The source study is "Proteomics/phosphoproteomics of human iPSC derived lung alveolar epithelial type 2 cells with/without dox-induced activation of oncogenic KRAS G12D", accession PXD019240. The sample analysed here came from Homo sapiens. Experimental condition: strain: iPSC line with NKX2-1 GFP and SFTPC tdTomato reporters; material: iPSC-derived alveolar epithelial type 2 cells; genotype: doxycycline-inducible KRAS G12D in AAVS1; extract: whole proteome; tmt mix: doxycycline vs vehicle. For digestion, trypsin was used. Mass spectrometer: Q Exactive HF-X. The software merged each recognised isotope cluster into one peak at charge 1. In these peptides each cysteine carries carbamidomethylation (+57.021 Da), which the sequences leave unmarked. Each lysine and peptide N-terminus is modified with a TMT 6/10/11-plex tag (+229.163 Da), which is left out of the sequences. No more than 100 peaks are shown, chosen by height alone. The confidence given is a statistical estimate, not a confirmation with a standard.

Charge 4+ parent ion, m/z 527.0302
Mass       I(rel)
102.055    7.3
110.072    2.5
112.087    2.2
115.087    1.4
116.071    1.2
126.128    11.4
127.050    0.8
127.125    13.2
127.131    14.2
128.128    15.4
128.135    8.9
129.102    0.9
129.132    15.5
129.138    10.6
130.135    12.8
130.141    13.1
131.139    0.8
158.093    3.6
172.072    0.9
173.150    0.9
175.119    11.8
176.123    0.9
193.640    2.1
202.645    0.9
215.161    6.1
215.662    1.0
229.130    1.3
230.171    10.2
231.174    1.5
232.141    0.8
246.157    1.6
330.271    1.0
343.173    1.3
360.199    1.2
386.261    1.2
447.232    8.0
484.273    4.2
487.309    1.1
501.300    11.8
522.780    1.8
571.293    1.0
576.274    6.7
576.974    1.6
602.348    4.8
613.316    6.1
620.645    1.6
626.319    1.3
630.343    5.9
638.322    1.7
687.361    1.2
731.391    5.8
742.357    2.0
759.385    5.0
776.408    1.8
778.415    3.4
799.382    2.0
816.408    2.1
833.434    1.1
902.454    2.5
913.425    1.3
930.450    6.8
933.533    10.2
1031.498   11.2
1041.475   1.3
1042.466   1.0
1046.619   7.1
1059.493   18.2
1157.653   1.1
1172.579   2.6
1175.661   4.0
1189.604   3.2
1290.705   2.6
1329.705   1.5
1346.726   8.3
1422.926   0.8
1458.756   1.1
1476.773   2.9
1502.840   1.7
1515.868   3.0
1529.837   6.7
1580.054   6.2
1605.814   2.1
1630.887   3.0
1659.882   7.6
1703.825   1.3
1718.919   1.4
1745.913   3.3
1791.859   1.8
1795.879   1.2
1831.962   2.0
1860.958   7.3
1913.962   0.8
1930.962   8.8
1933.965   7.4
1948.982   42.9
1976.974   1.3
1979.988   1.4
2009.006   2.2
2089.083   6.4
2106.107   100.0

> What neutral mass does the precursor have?
Take the m/z, subtract 1.00728, multiply what remains by 4, and you get 2104.092 Da.

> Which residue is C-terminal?
Residue: arginine (R).

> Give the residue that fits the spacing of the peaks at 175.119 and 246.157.
The gap comes to 71.038. The residue that fits is alanine (A), residue mass 71.037.

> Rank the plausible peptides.
RDEEGNEIKESNAR, probability 99%

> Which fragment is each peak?
y1	175.119
y2	246.157
y3	360.199
y4	447.232
y5	576.274
y6	933.533
y7	1046.619
y8	1175.661
y10	1346.726
b1(2+)	193.640
b2	501.300
b3	630.343
b4	759.385
b5	816.408
b6	930.450
b7	1059.493
b8	1172.579
b9	1529.837
b11	1745.913
y1-17	158.093
y2-17	229.130
y3-17	343.173
y8-18	1157.653
y10-17	1329.705
b2-17	484.273
b3-17	613.316
b4-17	742.357
b5-17	799.382
b6-17	913.425
b7-18	1041.475
b13-17	1913.962
a3	602.348
a4	731.391
a6	902.454
a7	1031.498
imm(E)	102.055
imm(R-17)	112.087
intact tag	230.171
reporter ion	126.128
reporter ion	127.125
reporter ion	127.131
reporter ion	128.128
reporter ion	128.135
reporter ion	129.132
reporter ion	129.138
reporter ion	130.135
reporter ion	130.141
reporter ion	131.139
y1 M+1	176.123
intact tag M+1	231.174

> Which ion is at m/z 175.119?
The ion at m/z 175.119 is y1, corresponding to the last residue (R), charge 1+.